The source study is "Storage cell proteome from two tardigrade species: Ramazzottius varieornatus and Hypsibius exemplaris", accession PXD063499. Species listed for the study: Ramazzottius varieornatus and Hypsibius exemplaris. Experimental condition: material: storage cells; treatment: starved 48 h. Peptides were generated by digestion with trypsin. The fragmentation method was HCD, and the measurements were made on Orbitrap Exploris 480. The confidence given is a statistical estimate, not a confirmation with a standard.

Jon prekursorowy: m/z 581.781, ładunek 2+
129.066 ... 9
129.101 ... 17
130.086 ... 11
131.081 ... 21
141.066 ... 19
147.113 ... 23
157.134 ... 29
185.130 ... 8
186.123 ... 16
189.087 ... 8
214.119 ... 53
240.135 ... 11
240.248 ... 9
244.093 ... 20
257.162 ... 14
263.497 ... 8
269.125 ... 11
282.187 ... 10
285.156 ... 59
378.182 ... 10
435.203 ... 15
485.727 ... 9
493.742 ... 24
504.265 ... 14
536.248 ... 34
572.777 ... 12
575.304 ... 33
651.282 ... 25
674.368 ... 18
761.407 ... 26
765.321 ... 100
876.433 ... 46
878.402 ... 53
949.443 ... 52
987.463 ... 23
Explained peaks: y1 at 147.11 | y4 at 378.18 | y5 at 435.20 | y6 at 536.25 | y7 at 651.28 | y8 at 765.32 | y9 at 878.40 | y10 at 949.44 | b3 at 214.12 | b4 at 285.16 | y1-H2O at 129.10 | y1-NH3 at 130.09 | y3-H2O at 257.16 | a3 at 186.12 | precursor-H2O^2 at 572.78 | internal GA at 129.07 | internal AI-CO at 157.13 | internal AI at 185.13
Match: GGVAINDTGCGAK
Certainty: high
Modified residues: none | Chemical formula: C46H79N15O18S | Share of listed intensity explained: 64% | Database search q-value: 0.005 | Precursor neutral mass: 1161.547 Da